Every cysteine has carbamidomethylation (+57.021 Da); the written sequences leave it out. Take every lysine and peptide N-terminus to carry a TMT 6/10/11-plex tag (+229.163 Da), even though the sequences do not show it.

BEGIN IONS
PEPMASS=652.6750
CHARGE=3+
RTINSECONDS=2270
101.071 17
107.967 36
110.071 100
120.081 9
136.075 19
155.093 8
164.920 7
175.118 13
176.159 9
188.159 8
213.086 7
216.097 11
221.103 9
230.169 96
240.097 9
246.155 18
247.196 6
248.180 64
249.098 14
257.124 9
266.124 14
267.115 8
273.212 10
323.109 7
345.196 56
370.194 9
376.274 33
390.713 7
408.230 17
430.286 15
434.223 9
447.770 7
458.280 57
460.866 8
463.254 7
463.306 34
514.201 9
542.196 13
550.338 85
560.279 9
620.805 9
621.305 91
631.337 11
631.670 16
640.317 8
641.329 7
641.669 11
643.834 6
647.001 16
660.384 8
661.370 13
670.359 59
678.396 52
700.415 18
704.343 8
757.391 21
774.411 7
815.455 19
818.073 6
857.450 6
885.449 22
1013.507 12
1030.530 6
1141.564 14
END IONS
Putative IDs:
1) DLPDSQQQHQSSK	99%
Mods: only the fixed ones; Chemical formula: C76[13C]8H136N22[15N]2O29; Calculated monoisotopic mass: 1955.0114 Da; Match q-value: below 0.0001; Protein: Bromodomain-containing protein 2 (Brd2, Q7JJ13); Residues: 329-341; Protein's organism: Mus musculus; Order taken from the database: P3-D4
Fragment annotation: 376.274 y1, 463.306 y2, 550.338 y3, 678.396 y4, 815.455 y5, 408.230 y5++, 643.834 y9++, 345.196 b1, 458.280 b2, 670.359 b4, 757.391 b5, 885.449 b6, 1013.507 b7, 1141.564 b8, 660.384 y4-H2O, 661.370 y4-NH3, 463.254 y6-H2O++, 430.286 a2, 857.450 a6, 647.001 p-NH3+++, 213.086 internal-PD, 216.097 internal-SQ, 257.124 internal-QQ, 266.124 internal-QH, 101.071 immonium Q, 110.071 immonium H, 230.169 cleaved tag

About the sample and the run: Organism: Mus musculus. Conditions of this sample: material: CD4+ T cell blasts; extract: streptavidin affinity purification; mixed: p110δ-AviTag vs control pull-down, unstimulated vs TCR-stimulated. The proteins underwent trypsin digestion. The peptide ions were fragmented by HCD; the mass spectrometer was Q Exactive Plus.